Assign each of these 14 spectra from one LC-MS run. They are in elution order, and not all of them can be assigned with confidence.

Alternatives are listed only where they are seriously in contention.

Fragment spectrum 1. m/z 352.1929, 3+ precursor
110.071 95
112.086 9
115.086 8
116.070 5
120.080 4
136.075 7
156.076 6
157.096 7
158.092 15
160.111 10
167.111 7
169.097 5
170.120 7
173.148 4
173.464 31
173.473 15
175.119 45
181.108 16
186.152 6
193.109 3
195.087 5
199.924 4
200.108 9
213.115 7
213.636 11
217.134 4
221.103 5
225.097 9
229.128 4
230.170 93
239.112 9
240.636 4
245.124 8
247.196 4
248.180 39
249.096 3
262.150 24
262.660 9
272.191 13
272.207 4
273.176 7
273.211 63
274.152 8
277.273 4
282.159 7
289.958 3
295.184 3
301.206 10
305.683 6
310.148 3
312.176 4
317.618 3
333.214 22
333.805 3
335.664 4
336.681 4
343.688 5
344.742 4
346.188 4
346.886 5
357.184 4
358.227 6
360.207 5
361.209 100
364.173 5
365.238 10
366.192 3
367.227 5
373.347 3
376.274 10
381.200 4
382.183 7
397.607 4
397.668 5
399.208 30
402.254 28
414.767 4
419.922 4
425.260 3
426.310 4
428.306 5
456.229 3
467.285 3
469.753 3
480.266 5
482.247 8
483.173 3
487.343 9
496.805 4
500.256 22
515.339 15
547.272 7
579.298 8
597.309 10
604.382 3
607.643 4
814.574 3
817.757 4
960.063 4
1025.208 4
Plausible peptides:
1. (tmt)-MPPTHSR [95%]
Formula: C42[13C]4H76N13[15N]O12S
Backbone bonds with an ion: 6 of 6
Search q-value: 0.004
Order not fixed by the main ion series: none
Identified fragments:
110.07 → H immonium
112.09 → R-NH3 immonium
158.09 → y1-NH3
175.12 → y1
200.11 → y3²⁺
230.17 → intact tag
245.12 → y2-NH3
262.15 → y2
333.21 → a1
346.19 → precursor-H2O³⁺
361.21 → b1
381.20 → y3-H2O
382.18 → y3-NH3
399.21 → y3
482.25 → y4-H2O
500.26 → y4
579.30 → y5-H2O
597.31 → y5

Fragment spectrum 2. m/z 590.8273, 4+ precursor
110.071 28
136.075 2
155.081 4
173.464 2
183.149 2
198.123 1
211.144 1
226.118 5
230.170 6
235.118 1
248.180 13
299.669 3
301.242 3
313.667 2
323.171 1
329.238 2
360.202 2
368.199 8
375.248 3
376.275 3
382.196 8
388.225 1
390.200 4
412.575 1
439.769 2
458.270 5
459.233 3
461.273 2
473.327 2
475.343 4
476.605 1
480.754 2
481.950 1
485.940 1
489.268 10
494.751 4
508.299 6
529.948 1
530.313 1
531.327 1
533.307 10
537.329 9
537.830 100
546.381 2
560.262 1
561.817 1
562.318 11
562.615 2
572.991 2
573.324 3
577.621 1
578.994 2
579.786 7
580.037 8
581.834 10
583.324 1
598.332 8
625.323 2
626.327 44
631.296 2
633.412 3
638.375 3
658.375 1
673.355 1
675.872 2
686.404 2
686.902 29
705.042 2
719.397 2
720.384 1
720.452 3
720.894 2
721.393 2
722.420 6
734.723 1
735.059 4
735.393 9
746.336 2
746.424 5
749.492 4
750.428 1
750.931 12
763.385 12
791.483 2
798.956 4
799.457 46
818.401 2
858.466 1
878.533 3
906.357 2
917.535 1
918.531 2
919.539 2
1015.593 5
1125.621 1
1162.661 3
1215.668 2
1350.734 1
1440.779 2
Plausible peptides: no peptide assigned

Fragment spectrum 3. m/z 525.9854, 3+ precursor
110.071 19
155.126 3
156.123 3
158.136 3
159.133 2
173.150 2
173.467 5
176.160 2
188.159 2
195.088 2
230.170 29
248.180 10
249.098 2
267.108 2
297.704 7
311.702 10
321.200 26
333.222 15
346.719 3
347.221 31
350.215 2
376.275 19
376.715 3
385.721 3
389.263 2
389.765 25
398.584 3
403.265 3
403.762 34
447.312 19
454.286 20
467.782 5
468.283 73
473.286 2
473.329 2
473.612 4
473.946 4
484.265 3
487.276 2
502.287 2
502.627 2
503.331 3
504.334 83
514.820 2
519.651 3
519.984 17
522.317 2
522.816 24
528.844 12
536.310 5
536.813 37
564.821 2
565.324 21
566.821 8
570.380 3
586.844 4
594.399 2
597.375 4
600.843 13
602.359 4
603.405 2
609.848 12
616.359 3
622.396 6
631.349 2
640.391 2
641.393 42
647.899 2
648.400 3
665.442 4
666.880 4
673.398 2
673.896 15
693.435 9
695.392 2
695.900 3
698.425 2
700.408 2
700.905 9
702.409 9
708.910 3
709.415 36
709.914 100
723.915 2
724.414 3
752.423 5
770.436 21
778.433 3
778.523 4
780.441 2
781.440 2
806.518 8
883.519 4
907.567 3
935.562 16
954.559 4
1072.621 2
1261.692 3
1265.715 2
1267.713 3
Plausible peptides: not identified

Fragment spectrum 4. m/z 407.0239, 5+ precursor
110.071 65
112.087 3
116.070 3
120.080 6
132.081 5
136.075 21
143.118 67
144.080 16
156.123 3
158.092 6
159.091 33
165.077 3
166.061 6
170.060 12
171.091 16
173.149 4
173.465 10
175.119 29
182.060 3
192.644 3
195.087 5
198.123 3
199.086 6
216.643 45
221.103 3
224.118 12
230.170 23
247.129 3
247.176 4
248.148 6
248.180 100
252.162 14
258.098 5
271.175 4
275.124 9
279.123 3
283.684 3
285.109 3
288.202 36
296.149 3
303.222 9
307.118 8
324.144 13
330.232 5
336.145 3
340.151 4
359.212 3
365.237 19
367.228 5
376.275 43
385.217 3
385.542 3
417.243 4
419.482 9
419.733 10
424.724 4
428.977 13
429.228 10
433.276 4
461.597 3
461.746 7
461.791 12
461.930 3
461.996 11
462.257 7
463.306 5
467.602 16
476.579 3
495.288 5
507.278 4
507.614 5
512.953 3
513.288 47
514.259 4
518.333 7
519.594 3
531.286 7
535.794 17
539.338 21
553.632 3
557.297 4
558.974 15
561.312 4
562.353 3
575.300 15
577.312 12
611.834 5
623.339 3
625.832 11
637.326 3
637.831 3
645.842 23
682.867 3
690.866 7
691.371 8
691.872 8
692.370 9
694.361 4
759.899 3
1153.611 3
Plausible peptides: unassigned

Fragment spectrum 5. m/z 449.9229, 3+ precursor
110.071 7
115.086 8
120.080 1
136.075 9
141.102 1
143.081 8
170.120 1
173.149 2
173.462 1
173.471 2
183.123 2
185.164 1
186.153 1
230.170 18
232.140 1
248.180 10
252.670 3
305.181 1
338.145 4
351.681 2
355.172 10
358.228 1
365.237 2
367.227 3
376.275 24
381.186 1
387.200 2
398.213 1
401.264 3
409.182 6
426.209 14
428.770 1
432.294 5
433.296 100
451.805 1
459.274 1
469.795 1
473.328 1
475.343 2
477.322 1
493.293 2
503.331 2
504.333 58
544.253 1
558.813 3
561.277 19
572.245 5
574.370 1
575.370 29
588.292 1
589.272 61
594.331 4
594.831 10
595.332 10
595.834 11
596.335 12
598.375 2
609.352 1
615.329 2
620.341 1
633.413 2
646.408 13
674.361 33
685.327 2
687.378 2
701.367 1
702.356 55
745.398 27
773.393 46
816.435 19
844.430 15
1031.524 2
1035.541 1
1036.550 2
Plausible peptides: unassigned

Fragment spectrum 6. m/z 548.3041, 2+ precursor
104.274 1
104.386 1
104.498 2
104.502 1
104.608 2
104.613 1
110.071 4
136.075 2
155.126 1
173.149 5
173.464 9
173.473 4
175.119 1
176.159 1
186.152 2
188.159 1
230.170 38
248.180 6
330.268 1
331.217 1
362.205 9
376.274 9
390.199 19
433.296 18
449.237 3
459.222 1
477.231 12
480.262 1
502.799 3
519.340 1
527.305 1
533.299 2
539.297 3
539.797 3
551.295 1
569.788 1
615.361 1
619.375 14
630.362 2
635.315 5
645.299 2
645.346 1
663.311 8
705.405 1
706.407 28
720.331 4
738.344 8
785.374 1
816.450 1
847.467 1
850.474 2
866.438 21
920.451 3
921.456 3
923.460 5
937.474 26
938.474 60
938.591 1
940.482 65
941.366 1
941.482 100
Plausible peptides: none found

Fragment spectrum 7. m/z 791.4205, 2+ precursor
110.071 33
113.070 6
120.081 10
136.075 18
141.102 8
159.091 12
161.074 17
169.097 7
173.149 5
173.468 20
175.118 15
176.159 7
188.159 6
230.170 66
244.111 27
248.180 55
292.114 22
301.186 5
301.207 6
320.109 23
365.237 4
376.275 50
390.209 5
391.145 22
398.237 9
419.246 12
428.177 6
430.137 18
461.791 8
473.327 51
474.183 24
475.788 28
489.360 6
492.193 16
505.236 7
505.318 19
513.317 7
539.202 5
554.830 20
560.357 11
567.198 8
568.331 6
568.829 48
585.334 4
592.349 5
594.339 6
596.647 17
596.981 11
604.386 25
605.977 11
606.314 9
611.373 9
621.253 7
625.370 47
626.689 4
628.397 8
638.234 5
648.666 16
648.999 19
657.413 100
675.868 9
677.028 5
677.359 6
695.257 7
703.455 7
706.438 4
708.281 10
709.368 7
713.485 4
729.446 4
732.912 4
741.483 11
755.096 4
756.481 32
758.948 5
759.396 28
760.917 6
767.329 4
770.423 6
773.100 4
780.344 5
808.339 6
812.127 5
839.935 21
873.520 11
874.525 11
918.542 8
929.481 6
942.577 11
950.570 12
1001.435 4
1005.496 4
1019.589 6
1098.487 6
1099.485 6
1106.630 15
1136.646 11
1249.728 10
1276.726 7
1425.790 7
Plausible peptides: unassigned

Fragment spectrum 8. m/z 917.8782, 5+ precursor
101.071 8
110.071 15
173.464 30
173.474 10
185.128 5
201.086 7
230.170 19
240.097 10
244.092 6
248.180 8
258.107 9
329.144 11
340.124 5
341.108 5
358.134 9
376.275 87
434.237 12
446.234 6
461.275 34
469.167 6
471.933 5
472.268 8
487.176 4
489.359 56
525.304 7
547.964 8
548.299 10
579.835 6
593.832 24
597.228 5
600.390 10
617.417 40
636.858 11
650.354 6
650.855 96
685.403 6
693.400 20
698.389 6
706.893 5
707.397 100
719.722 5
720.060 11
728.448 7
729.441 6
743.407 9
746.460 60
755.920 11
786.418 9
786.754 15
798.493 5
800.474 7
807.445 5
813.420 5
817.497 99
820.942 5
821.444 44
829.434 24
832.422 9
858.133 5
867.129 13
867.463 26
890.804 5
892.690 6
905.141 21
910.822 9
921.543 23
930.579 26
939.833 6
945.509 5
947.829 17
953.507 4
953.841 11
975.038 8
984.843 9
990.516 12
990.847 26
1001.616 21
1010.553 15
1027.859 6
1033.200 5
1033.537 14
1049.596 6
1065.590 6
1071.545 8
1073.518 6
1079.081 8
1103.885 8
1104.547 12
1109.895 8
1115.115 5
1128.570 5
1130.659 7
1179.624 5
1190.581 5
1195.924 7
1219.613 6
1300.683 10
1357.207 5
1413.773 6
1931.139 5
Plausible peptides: no peptide assigned

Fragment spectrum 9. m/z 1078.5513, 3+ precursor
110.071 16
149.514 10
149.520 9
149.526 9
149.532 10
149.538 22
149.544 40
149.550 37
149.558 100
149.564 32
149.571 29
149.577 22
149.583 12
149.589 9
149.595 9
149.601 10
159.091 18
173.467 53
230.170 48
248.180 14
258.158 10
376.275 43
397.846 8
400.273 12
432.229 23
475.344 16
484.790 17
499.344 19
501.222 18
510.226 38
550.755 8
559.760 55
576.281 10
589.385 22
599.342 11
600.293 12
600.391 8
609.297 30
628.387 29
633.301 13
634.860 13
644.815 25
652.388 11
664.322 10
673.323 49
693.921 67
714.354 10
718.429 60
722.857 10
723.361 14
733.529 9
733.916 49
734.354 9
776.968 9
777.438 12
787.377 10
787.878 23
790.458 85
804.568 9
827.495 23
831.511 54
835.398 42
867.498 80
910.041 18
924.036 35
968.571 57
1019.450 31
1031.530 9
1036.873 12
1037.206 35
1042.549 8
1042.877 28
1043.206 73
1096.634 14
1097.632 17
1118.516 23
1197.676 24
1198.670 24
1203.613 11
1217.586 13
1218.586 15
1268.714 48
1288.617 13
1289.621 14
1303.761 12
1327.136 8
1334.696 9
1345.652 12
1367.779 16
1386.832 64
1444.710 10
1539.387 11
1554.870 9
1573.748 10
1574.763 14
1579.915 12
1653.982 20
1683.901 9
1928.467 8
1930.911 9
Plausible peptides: unidentified

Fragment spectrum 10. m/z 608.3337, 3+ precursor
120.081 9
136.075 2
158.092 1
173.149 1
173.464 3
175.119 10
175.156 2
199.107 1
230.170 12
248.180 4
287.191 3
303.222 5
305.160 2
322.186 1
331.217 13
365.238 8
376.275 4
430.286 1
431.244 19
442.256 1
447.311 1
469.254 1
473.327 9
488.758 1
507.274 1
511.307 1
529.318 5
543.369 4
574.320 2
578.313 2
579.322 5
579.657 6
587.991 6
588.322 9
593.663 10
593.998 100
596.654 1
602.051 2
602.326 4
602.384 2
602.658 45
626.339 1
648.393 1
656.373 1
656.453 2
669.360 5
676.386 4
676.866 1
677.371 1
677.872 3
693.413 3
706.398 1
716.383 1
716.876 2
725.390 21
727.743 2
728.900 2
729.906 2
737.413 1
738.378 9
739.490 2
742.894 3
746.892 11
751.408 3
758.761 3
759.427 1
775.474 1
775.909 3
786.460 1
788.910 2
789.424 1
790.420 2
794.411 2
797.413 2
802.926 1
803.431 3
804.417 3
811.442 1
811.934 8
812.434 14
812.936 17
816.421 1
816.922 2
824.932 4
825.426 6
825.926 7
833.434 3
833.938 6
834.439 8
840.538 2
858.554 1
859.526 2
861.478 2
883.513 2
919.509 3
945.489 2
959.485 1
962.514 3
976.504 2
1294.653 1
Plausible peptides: unknown

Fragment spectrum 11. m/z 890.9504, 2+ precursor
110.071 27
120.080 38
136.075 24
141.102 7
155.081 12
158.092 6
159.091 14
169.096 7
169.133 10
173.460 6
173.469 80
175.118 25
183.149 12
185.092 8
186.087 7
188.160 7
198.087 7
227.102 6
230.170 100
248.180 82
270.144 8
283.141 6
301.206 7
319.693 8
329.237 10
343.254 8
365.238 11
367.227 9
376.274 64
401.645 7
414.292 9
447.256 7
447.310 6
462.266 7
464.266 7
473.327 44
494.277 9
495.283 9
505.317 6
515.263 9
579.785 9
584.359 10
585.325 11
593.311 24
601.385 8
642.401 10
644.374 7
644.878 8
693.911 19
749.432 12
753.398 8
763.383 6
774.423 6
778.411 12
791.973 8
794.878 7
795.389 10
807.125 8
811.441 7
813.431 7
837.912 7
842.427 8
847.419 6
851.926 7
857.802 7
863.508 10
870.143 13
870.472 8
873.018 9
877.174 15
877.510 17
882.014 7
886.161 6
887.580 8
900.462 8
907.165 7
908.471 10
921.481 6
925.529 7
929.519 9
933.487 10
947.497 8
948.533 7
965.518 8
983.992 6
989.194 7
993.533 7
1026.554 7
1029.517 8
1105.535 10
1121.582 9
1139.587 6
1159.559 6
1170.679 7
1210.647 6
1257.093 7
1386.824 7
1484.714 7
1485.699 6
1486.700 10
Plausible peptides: unidentified

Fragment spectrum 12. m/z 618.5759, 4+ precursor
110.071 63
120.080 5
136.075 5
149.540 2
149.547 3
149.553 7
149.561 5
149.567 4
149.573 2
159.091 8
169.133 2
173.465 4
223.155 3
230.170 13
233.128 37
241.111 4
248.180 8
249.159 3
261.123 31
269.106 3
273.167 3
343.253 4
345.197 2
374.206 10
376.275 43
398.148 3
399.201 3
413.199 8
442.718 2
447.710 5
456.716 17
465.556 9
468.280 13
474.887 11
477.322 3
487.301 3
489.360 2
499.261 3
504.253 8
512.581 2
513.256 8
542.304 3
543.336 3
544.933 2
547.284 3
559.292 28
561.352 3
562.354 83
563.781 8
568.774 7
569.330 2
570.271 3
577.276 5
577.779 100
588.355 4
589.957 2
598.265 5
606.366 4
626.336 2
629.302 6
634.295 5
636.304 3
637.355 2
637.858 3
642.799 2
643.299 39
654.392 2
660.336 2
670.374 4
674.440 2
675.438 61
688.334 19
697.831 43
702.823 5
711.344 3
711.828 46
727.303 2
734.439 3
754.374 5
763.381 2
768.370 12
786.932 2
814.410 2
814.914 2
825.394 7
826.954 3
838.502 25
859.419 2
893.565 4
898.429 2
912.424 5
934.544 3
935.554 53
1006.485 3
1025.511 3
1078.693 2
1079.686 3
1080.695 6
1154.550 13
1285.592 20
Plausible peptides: not identified

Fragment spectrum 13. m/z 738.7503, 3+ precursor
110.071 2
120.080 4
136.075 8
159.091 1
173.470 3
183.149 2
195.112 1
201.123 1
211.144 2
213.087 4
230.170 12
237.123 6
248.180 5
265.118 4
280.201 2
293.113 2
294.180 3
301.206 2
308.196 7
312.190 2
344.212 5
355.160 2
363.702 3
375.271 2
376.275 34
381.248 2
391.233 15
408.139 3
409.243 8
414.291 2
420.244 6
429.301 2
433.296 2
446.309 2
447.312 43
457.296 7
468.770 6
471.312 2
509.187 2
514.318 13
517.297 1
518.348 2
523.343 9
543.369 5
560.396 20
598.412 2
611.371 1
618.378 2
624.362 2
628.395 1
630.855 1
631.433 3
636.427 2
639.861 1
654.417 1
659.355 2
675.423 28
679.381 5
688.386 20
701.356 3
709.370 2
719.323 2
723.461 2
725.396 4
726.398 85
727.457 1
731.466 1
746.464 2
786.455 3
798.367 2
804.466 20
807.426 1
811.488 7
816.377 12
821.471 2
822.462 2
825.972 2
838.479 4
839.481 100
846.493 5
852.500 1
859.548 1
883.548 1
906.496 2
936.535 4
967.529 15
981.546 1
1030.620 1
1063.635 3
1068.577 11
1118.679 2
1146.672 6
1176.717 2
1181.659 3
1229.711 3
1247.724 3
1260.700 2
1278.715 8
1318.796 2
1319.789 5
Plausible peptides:
1. (tmt)-NLGPDLPPLTYEDLAK(tmt) [99%]
Formula: C96[13C]8H166N20[15N]2O30
Backbone bonds with an ion: 15 of 15
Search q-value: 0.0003
From protein: Uncharacterized protein (CTHT_0058120, G0SCR1)
Species: Chaetomium thermophilum
Order not fixed by the main ion series: none
Identified fragments:
136.08 → Y immonium
183.15 → int LP-CO
195.11 → int PP
211.14 → int LP
213.09 → int PD
230.17 → intact tag
237.12 → int TY-CO
265.12 → int TY
293.11 → int YE
294.18 → int PLT-H2O
308.20 → int LPP
312.19 → int PLT
344.21 → b1
376.28 → y1
408.14 → int YED
409.24 → int PPLT
429.30 → a2
447.31 → y2
457.30 → b2
509.19 → int TYED
514.32 → b3
543.37 → y3-NH3
560.40 → y3
611.37 → b4
630.86 → y9-H2O²⁺
639.86 → y9²⁺
675.42 → y4
679.38 → y10-H2O²⁺
688.39 → y10²⁺
709.37 → b5-NH3
719.32 → int PLTYED
726.40 → b5
786.46 → y5-H2O
804.47 → y5
811.49 → a6
821.47 → b6-H2O
822.46 → b6-NH3
839.48 → b6
936.54 → b7
967.53 → y6
1068.58 → y7
1118.68 → a9
1146.67 → b9
1181.66 → y8
1229.71 → b10-H2O
1247.72 → b10
1260.70 → y9-H2O
1278.72 → y9

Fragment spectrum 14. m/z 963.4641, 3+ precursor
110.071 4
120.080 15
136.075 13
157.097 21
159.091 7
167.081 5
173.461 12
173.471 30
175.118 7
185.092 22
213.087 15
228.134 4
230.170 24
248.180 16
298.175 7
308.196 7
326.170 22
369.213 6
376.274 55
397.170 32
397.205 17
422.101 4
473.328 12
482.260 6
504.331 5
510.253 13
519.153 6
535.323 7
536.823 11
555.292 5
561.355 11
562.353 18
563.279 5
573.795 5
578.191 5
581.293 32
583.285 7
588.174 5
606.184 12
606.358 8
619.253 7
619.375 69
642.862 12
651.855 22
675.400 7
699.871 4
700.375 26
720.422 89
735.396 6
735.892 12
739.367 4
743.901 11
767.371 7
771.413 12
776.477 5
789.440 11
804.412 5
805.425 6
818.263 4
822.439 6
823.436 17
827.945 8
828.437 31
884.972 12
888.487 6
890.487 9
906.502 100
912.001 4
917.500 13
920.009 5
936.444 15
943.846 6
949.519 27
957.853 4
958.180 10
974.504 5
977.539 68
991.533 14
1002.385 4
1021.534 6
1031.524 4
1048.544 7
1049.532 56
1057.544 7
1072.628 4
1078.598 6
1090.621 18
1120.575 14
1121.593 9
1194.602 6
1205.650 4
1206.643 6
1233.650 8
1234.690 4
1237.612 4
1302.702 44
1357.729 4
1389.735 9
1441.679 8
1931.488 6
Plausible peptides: unidentified

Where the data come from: Species sampled: Thermochaetoides thermophila. The proteins underwent trypsin digestion. Fragmentation by HCD; spectra measured on Q Exactive Plus.